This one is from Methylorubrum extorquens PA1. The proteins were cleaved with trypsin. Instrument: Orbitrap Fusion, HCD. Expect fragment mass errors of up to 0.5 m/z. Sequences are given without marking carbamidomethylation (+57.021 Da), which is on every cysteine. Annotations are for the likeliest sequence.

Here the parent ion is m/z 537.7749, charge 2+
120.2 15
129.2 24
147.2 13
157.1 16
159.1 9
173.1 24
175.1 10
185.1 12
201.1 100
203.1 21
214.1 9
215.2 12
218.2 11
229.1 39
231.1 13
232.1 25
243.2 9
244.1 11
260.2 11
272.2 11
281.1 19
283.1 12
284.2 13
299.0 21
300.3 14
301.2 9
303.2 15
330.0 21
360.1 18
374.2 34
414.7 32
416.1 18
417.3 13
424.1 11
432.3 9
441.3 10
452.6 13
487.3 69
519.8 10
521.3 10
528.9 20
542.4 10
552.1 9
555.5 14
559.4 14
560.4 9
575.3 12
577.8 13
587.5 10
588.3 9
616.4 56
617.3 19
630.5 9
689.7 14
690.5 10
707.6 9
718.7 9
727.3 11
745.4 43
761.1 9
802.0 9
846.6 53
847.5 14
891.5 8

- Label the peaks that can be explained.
  175.1 y1, 201.1 a2, 214.1 y2-18, 229.1 b2, 232.1 y2, 303.2 y3, 374.2 y4, 414.7 y8-18^2+, 487.3 y5, 528.9 prec-18^2+, 616.4 y6, 617.3 y6 iso1, 745.4 y7, 846.6 y8, 847.5 y8 iso1

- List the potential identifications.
  #1 DLTEEIAAGR: very high

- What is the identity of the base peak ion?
  m/z 201.1, ion a2, the first 2 residues (DL), charge 1+, minus CO.

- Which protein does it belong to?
  Two component, sigma54 specific, transcriptional regulator, Fis family (Mchl_3050, B7KRF2), residues 282 to 291.

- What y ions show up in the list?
  y1, y2, y3, y4, y5, y6, y7 and y8.